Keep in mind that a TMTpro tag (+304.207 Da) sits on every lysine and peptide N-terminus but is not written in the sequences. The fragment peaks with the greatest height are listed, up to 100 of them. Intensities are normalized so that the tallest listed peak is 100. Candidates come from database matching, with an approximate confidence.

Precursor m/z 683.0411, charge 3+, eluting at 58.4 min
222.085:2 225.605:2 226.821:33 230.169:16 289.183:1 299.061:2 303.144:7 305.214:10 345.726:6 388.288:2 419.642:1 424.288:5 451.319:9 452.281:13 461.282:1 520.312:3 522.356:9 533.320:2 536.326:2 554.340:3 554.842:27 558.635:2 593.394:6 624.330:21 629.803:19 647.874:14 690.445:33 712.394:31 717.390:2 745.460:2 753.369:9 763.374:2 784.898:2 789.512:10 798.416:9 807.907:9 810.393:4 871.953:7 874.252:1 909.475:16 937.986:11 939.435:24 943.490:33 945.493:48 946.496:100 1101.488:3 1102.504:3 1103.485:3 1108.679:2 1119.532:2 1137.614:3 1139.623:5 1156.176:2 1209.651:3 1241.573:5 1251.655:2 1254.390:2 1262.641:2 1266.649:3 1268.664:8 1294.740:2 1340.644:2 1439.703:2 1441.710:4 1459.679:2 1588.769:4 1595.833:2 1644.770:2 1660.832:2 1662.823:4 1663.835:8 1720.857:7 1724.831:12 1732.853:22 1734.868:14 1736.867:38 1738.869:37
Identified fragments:
451.319 y1 +K
522.356 y2 +A
593.394 y3 +A
690.445 y4 +P
345.726 y4^2
789.512 y5 +V
1108.679 y7 +YR
554.842 y7^2
1294.740 y9 +GE
647.874 y9^2
712.394 y10^2 +E
1595.833 y12 +GD
798.416 y12^2
452.281 b1 +F
624.330 b3 +GD
753.369 b4 +E
810.393 b5 +G
939.435 b6 +E
1102.504 b7 +Y
629.803 b8^2 +R
763.374 b11^2 +VPA
1241.573 b8-NH3
1340.644 b9-NH3
424.288 a1
305.214 intact tag
Leading candidate: FGDEGEYRVPAAK
Probability correct: 99%
PTMs: only the fixed ones
Formula: C80[13C]14H145N19[15N]4O27
Matched intensity: 35%
Backbone bonds with an ion: 11 of 12
Measured neutral mass: 2046.101 Da
Residues whose order the peaks leave open: G2-D3

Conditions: Proteolysis: trypsin. The mass spectrometer was Orbitrap Fusion Lumos.